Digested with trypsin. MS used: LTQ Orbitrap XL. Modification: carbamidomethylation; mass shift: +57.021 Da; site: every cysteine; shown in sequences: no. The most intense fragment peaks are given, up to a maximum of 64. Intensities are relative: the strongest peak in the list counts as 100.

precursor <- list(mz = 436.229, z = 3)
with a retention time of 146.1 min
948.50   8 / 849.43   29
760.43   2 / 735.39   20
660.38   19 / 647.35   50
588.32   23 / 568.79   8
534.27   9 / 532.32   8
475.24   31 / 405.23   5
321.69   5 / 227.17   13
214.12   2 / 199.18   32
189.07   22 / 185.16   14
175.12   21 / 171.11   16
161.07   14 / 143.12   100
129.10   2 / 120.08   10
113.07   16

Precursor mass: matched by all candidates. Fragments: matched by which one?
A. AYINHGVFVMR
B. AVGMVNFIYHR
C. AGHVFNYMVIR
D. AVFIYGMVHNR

Answer: B
Per candidate, the matched b and y ions number 2 for A, 8 for B, 1 for C and 3 for D.

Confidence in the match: near certain, 99%
Fragment assignments: 143.12: a2 | 475.24: y3 | 849.43: y6 | 588.32: y4 | 189.07: internal GM | 175.12: y1 | 735.39: y5 | 171.11: b2 | 161.07: internal GM-28 | 120.08: Imm-F | 948.50: y7 | 568.79: y9(2+) | 214.12: internal VN